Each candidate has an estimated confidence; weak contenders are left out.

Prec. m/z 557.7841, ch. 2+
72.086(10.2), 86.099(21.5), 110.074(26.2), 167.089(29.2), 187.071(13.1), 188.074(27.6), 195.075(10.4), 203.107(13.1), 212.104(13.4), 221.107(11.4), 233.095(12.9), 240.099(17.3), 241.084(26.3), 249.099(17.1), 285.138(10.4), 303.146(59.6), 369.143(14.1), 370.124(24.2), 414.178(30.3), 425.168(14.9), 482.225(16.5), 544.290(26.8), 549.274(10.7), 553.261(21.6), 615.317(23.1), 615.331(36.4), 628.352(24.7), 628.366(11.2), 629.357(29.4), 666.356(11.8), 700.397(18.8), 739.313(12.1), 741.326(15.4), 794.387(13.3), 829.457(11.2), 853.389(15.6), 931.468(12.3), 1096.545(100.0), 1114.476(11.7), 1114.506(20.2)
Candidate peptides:
1. QEELALQHF: 90%
PTMs: none
Formula: C50H75N13O16
Monoisotopic mass: 1113.5455 Da
Explained intensity: 42%
Source protein: TNF receptor-associated factor 1 (TRAF1, Q13077)
Residues: 173-181
Organism: Homo sapiens
Order not fixed by the main ion series: Q1-L4, L6-Q7, H8-F9
Labelled peaks:
| m/z | ion |
|---|---|
| 303.146 | y2 |
| 544.290 | y4 |
| 615.331 | y5 |
| 414.178 | y3-17 |
| 240.099 | b2-18 |
| 241.084 | b2-17 |
| 369.143 | b3-18 |
| 370.124 | b3-17 |
| 482.225 | b4-18 |
| 553.261 | b5-18 |
| 666.356 | b6-18 |
| 931.468 | b8-18 |
| 549.274 | precursor-17(2+) |
| 86.099 | immonium L/I |
| 110.074 | immonium H |

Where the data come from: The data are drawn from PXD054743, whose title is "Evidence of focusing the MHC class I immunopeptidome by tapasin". Derived from Homo sapiens. Experimental condition: strain: LCL 721.220; material: B-lymphoblast cell line; genotype: HLA-B*44:02 with tapasin; extract: MHC class I immunoaffinity purified peptides, acid eluted; fraction: 8. Protease digestion: not performed. MS used: TripleTOF 5600.